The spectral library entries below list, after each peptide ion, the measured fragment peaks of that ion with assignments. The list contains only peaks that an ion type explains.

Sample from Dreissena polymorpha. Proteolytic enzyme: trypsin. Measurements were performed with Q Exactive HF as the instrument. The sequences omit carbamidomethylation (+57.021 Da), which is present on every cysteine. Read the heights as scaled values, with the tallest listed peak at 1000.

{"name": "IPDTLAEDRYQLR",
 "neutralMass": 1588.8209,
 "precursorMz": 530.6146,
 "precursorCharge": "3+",
 "Mz": [136.076, 158.092, 175.119, 183.150, 185.092, 187.144, 197.129, 211.144, 213.087, 215.139, 217.082, 288.203, 296.124, 314.134, 368.217, 409.210, 425.730, 481.247, 490.247, 492.917, 493.254, 525.772, 579.326, 582.311, 623.828, 632.835, 681.340, 690.349, 738.876, 833.424, 962.469, 1033.503, 1146.588],
 "i": [490, 40, 396, 79, 195, 126, 77, 40, 277, 76, 39, 113, 32, 131, 345, 33, 231, 28, 37, 79, 82, 194, 98, 163, 65, 923, 161, 1000, 628, 85, 112, 186, 32],
 "ann": ["immonium Y", "y1-NH3", "y1", "a2", "int PD-CO", "int TL-CO", "int TL-H2O", "b2", "int PD", "int TL", "int DT", "y2", "int PDT-H2O", "int PDT", "y5^2", "b4-H2O", "y6^2", "y7-H2O^2", "y7^2", "y12^3", "y12^3 13C", "y8^2", "y4", "y9^2", "y10-H2O^2", "y10^2", "y11-H2O^2", "y11^2", "y12^2", "y6-NH3", "y7-NH3", "y8-NH3", "y9-NH3"]}
Confidence in the match: 0.99